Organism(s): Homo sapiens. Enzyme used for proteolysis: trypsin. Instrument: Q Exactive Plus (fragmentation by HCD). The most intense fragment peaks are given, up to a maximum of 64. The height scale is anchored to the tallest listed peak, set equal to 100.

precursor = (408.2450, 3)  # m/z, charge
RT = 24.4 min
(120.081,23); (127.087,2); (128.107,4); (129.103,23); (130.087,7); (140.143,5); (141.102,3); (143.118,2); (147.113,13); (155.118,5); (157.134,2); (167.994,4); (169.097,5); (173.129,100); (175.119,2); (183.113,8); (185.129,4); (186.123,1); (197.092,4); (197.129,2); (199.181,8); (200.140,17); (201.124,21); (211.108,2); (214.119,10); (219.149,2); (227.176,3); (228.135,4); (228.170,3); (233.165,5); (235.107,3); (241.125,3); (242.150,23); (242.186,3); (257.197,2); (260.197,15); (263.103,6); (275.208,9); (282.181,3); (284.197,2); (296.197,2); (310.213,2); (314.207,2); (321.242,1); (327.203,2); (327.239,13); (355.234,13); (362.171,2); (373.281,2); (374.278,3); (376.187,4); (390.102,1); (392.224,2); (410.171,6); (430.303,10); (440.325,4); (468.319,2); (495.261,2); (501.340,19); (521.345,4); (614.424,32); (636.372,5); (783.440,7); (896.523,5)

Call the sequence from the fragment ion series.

Precursor: m/z 408.2450; charge: 3+; neutral mass: 1221.713 Da.

y-ion series, C-terminus onward, starting at 19.018 (water plus a proton):
y1 147.113: +128.095 = K
y2 275.208: +128.095 = K
y3 374.278: +99.070 = V
y4 521.345: +147.067 = F
y5 636.372: +115.027 = D
y6 783.440: +147.068 = F
y7 896.523: +113.083 = L/I
From the last y ion up to MH+: 326.20 = a gap, left open

The b ions, taken from the N-terminus, build up from a proton (1.007):
b2 214.119: +213.112 = a gap consistent with G + R, or N + V
b3 327.203: +113.084 = L/I

That gives [213.112 Da]LLFDFVKK; these steps do not settle the rest. Each L may be isoleucine.

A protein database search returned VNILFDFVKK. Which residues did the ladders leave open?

Gap 213.112 -> VN (213.111)
Total: 1221.712 Da calculated, 1221.713 Da from the precursor.

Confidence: almost certain
Peak labels: 120.081 [imm(F)], 129.103 [y1-H2O], 130.087 [y1-NH3], 147.113 [y1], 186.123 [a2], 197.092 [b2-NH3], 214.119 [b2], 257.197 [y2-H2O], 275.208 [y2], 327.203 [b3], 374.278 [y3], 392.224 [y6 2+], 521.345 [y4], 636.372 [y5], 783.440 [y6], 896.523 [y7]